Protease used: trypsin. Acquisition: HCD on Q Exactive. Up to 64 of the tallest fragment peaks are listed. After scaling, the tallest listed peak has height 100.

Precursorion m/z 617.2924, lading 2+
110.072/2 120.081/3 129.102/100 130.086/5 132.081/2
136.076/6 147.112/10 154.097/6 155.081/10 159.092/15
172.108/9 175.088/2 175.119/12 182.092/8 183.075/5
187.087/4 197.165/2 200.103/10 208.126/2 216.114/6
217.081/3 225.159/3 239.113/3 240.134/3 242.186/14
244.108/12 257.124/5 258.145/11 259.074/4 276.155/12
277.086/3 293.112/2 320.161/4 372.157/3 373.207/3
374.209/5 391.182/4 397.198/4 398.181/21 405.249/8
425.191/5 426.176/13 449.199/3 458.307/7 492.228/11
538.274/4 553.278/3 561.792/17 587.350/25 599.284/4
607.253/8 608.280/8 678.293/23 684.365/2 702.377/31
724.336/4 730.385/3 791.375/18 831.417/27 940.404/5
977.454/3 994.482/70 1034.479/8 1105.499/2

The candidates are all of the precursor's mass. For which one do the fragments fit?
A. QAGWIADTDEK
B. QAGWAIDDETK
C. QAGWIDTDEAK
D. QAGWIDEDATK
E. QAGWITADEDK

Choice A (QAGWIADTDEK).

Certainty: 99%
Peak identities: y1 147.11, y2 276.16, y3 391.18, y4 492.23, y5 607.25, y6 678.29, y7 791.38, y8 977.45, y9 1034.48, b2 200.10, b3 257.12, y1-H2O 129.10, y1-NH3 130.09, y2-H2O 258.15, b2-H2O 182.09, b2-NH3 183.08, b3-H2O 239.11, b4-H2O 425.19, b4-NH3 426.18, b5-H2O 538.27, b7-H2O 724.34, a2 172.11, prec-H2O++ 608.28, immonium W 159.09